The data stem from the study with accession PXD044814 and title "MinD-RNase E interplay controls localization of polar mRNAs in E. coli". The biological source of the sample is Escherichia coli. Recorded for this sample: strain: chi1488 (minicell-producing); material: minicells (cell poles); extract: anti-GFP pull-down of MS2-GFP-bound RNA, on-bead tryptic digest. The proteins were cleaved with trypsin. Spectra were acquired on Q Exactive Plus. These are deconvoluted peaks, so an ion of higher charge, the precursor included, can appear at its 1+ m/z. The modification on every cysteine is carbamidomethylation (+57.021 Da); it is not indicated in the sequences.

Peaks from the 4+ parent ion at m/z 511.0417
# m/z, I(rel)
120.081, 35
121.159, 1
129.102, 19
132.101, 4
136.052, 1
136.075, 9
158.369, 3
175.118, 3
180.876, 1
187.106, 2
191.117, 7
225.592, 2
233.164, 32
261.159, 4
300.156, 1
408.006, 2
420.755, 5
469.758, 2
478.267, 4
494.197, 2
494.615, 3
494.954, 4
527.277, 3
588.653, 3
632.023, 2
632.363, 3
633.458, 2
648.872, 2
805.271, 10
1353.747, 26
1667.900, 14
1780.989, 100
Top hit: FILGEKGEVLDIVAEPRR (99%)
Molecular formula: C92H153N25O27
Precursor error: +0.4 ppm
Share of listed intensity explained: 77%
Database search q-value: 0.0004
Protein match: Exoribonuclease 2 (rnb, Q8X7D6)
Protein's organism: Escherichia coli
Neutral mass: 2040.138 Da
Matched peaks:
1780.99,y16
120.08,Imm-F
233.16,a2
1353.75,y12
1667.90,y15
420.76,y7^2
261.16,b2
478.27,y8^2
494.95,y13^3 iso1
175.12,y1
494.62,y13^3
632.36,y17^3 iso1
648.87,y11^2
632.02,y17^3
469.76,y8-NH3^2
300.16,internal LGE